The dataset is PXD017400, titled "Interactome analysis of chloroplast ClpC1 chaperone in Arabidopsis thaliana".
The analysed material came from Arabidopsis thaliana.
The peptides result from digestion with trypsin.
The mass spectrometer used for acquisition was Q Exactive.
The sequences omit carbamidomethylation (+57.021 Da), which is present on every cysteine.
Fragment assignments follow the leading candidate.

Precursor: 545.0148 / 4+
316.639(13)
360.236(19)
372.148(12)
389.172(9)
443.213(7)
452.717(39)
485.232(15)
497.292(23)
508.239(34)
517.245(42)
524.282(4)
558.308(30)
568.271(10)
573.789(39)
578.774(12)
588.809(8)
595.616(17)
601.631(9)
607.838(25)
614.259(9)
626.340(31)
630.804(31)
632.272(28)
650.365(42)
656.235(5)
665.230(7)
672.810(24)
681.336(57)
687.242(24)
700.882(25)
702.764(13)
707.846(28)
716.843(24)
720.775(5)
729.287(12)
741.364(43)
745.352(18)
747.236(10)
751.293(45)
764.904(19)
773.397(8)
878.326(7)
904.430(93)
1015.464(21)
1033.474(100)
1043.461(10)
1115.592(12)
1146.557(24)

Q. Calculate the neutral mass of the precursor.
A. 2176.030 Da [(m/z − 1.00728) × 4].

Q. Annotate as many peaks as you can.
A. y8 = 1033.474, y7 = 904.430, y11++ = 681.336, y6 = 741.364, y8++ = 517.245, y7++ = 452.717, y9++ = 573.789, y8-H2O++ = 508.239, y10++ = 630.804, y5 = 626.340, y12-H2O++ = 707.846, b6 = 632.272, y11-NH3++ = 672.810, y9 = 1146.557, y12++ = 716.843, y4 = 497.292, y8-H2O = 1015.464, y3 = 360.236, b7 = 745.352, b5 = 485.232, b6-CH4SO = 568.271, b6-H2O = 614.259, y13++ = 773.397

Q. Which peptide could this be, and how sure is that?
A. DGALQM[Oxidation]LATNIEYDEHKGR [0.99]